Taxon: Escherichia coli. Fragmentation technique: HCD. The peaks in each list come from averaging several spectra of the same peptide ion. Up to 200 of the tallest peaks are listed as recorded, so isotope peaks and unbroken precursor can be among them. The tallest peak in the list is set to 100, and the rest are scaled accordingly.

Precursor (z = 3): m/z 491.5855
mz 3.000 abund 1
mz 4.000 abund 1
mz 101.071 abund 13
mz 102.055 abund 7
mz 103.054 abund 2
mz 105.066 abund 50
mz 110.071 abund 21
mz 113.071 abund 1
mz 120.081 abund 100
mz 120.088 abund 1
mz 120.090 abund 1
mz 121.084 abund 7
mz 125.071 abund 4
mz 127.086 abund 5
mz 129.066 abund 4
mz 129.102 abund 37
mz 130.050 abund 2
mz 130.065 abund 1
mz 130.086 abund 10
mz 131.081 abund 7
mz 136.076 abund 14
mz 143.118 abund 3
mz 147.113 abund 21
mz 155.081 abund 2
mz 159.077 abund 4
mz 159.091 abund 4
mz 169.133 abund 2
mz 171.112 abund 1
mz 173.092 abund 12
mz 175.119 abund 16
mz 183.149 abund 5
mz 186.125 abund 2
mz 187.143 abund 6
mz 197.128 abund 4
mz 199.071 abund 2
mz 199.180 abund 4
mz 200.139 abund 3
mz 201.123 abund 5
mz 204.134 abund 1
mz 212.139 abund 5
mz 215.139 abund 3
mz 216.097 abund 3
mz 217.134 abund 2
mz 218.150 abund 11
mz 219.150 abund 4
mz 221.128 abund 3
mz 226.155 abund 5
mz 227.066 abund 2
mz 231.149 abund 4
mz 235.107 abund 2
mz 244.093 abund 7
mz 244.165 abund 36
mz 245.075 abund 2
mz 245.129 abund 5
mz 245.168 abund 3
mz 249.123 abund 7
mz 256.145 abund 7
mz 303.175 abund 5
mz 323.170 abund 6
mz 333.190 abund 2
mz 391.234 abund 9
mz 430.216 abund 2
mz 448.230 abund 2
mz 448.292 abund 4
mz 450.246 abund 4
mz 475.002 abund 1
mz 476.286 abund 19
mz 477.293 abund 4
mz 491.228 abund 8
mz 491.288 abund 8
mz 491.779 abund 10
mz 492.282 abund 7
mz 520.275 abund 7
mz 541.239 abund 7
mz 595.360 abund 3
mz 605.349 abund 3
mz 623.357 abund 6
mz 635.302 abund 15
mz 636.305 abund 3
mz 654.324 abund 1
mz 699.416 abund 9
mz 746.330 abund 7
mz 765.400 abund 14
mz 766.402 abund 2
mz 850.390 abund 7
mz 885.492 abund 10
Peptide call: KTFVFSQDEFPK (confidence 99%)
Mods: none; Molecular formula: C70H101N15O20; Explained intensity: 49%; Protein match: Acetyl-CoA acetyltransferase (atoB, P76461); Position in protein: 210-221; Order not fixed by the main ion series: K1-V4, S6-Q7
Peak annotations:
101.071,immonium Q
102.055,immonium E
120.081,immonium F
121.084,immonium F isotope
129.102,y1-H2O
130.086,y1-NH3
147.113,y1
212.139,b2-H2O
226.155,y2-H2O
244.165,y2
245.168,y2 isotope
303.175,b5-H2O++
391.234,y3
448.292,a4
476.286,b4
477.293,b4 isotope
520.275,y4
595.360,a5
605.349,b5-H2O
623.357,b5
635.302,y5
636.305,y5 isotope
746.330,y6-NH3
850.390,y7